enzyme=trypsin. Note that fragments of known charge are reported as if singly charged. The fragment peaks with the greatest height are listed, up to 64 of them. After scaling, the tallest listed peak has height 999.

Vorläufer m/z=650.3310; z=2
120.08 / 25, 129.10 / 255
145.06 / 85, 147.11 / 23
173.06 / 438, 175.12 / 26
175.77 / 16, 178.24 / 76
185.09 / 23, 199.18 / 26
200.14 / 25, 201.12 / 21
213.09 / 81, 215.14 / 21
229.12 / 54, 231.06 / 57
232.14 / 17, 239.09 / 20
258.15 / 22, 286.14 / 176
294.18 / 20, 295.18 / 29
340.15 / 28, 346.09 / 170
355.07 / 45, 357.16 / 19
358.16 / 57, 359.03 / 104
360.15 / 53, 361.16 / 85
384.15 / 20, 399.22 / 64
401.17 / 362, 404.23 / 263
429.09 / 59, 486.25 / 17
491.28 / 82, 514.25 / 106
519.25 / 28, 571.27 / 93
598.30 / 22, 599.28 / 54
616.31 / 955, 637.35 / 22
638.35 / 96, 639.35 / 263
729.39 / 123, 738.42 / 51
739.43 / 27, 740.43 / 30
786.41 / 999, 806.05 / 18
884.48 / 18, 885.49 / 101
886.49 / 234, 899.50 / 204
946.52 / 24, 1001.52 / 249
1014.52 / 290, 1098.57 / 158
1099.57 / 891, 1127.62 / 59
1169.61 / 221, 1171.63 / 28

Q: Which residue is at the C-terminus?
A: Arginine (R).

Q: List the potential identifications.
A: (+43.01)-EIDIGIPDATGR [highly likely, 90%]

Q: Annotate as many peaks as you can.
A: 145.06 is a1 | 173.06 is b1 | 175.12 is y1 | 185.09 is internal PD-28 | 201.12 is internal ID-28 | 213.09 is internal PD | 229.12 is internal ID | 232.14 is y2 | 258.15 is a2 | 286.14 is b2 | 399.22 is internal IDIG | 401.17 is b3 | 404.23 is y4 | 486.25 is a4 | 514.25 is b4 | 519.25 is y5 | 571.27 is b5 | 598.30 is y6-18 | 599.28 is y6-17 | 616.31 is y6 | 729.39 is y7 | 786.41 is y8 | 899.50 is y9 | 1014.52 is y10

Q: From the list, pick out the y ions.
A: y1, y2, y4, y5, y6, y7, y8, y9 and y10.

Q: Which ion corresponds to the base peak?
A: That peak, m/z 786.41, is y8: the last 8 residues (GIPDATGR), charge 1+.

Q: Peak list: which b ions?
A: b1, b2, b3, b4 and b5.